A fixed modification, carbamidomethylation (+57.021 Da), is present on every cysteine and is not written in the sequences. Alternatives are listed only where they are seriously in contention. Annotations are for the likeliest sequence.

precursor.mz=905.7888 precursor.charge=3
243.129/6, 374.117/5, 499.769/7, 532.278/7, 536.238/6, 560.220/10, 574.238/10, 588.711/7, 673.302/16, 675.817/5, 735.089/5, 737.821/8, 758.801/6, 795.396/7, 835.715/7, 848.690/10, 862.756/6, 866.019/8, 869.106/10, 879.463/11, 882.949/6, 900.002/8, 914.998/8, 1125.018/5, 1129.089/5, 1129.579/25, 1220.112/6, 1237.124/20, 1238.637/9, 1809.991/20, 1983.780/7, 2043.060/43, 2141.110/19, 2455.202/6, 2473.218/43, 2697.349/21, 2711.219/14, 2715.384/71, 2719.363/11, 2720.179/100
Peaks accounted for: y18 at 2043.06; y20++ at 1129.09; y22 at 2473.22; y22++ at 1237.12; b2 at 243.13; b5 at 574.24; b6 at 673.30; y22-H2O at 2455.20
What it could be:
- LESEDVSQAFLEAVAEEKPHVKPY (unlikely)
Measured neutral mass: 2714.345 Da

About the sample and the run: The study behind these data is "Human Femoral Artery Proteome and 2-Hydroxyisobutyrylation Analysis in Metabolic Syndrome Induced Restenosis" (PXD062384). Sampled organism(s): Homo sapiens. Protein cleavage by trypsin. Instrument = timsTOF Pro. Fragment m/z values are singly charged equivalents where a charge could be assigned, and as recorded otherwise.